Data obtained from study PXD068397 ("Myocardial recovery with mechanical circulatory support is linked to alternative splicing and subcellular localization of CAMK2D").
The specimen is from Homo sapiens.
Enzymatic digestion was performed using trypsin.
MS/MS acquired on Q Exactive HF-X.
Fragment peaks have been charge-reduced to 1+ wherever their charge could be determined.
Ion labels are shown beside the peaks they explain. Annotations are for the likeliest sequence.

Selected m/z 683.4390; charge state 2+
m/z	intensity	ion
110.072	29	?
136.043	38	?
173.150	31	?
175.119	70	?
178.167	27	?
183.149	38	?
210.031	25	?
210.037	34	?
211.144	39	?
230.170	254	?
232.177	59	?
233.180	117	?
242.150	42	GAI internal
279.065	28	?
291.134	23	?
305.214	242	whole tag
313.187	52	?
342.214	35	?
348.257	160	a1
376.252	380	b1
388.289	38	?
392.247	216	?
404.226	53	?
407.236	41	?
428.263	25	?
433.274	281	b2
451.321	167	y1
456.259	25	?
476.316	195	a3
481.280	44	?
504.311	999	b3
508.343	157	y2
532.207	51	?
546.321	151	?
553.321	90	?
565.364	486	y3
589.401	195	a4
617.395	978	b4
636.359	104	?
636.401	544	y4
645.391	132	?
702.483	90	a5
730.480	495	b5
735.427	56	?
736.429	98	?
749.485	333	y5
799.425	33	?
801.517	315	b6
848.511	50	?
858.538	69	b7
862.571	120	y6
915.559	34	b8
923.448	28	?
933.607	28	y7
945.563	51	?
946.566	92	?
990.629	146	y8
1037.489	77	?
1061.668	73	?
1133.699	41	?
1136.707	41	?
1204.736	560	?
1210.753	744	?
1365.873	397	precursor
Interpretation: (+304.21)-AGAIIAGGK(+304.21)
Assignment confidence: very high
Competing matches: none found
Modified residues: a TMTpro tag on the N-terminus and a TMTpro tag on K9
Elemental formula: C49[13C]14H110N12[15N]4O16
Calculated mass: 1364.8637 Da
Intensity explained: 64%
Cleavages seen: 8 of 8
Protein match: Succinate--CoA ligase [ADP/GDP-forming] subunit alpha, mitochondrial (SUCLG1, P53597)
Position in protein: 300-308
Protein's organism: Homo sapiens
Measured neutral mass: 1364.863 Da
Termini: one end was not made by the enzyme
Stretches of unproven order: none